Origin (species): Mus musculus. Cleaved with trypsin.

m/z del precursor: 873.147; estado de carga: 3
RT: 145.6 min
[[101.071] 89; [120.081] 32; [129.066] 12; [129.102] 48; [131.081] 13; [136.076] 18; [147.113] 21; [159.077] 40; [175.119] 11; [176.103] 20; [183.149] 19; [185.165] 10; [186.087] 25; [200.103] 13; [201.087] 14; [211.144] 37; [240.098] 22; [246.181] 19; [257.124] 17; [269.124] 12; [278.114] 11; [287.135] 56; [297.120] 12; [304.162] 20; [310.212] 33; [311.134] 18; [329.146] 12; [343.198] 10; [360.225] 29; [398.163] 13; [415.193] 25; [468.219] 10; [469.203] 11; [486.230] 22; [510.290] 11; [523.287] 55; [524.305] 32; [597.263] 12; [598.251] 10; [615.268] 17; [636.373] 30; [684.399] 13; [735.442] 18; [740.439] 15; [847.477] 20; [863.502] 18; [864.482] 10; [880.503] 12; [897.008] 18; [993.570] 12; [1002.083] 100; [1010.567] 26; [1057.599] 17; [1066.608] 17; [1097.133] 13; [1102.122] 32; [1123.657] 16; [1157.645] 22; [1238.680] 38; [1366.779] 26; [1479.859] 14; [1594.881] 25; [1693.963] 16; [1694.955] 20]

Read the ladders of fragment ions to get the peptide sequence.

For the precursor at m/z 873.147 in charge state 3+, the neutral mass is 2616.419 Da.

y-ion series, C-terminus onward, starting at 19.018 (water plus a proton):
y1 147.113: +128.095 = K
y2 246.181: +99.068 = V
y3 360.225: +114.044 = N
y4 523.287: +163.062 = Y
y5 636.373: +113.086 = L/I
y6 735.442: +99.069 = V
y7 863.502: +128.060 = Q
y8 1010.567: +147.065 = F
y9 1123.657: +113.090 = L/I
y10 1238.680: +115.023 = D
y11 1366.779: +128.099 = K
y12 1479.859: +113.080 = L/I
y13 1594.881: +115.022 = D
y14 1693.963: +99.082 = V
The whole peptide (MH+) lies 923.46 above the last y ion, matching an open gap

b series read N-terminus first; origin at a proton (1.007):
b2 159.077: +158.070 = a gap consistent with A + S, or G + T
b3 287.135: +128.058 = Q
b4 415.193: +128.058 = Q
b5 486.230: +71.037 = A
b6 615.268: +129.038 = E

From b 615.268, y 1693.963 and the neutral mass: 309.20 = an open gap

Sequence with mass gaps: (158.070 Da)QQAE(309.20 Da)VDLKDLFQVLYNVK. L is written for L/I.

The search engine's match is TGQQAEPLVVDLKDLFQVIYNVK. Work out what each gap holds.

Gap 158.070 -> TG (158.069)
Gap 309.20 -> PLV (309.205)
Total: 2616.416 Da calculated, 2616.419 Da from the precursor.

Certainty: 99%
Peaks accounted for:
| m/z | ion |
|---|---|
| 101.07 | Imm-Q |
| 120.08 | Imm-F |
| 129.10 | y1-H2O |
| 131.08 | a2 |
| 136.08 | Imm-Y |
| 147.11 | y1 |
| 159.08 | b2 |
| 183.15 | PL-CO internal |
| 186.09 | GQ internal |
| 200.10 | QA internal |
| 201.09 | AE internal |
| 211.14 | PL internal |
| 246.18 | y2 |
| 257.12 | QQ internal |
| 269.12 | b3-H2O |
| 278.11 | YN internal |
| 287.14 | b3 |
| 310.21 | PLV internal |
| 311.13 | QAE-H2O internal |
| 329.15 | QAE internal |
| 343.20 | y3-NH3 |
| 360.23 | y3 |
| 398.16 | b4-NH3 |
| 415.19 | b4 |
| 468.22 | b5-H2O |
| 469.20 | b5-NH3 |
| 486.23 | b5 |
| 523.29 | y4 |
| 524.31 | PLVVD internal |
| 597.26 | b6-H2O |
| 598.25 | b6-NH3 |
| 615.27 | b6 |
| 636.37 | y5 |
| 735.44 | y6 |
| 740.44 | y12 2+ |
| 847.48 | y14 2+ |
| 863.50 | y7 |
| 897.01 | y15 2+ |
| 993.57 | y17-NH3 2+ |
| 1002.08 | y17 2+ |
| 1010.57 | y8 |
| 1057.60 | y18-H2O 2+ |
| 1066.61 | y18 2+ |
| 1102.12 | y19 2+ |
| 1123.66 | y9 |
| 1157.65 | y20-NH3 2+ |
| 1238.68 | y10 |
| 1366.78 | y11 |
| 1479.86 | y12 |
| 1594.88 | y13 |
| 1693.96 | y14 |
| 1694.96 | y14 isotope |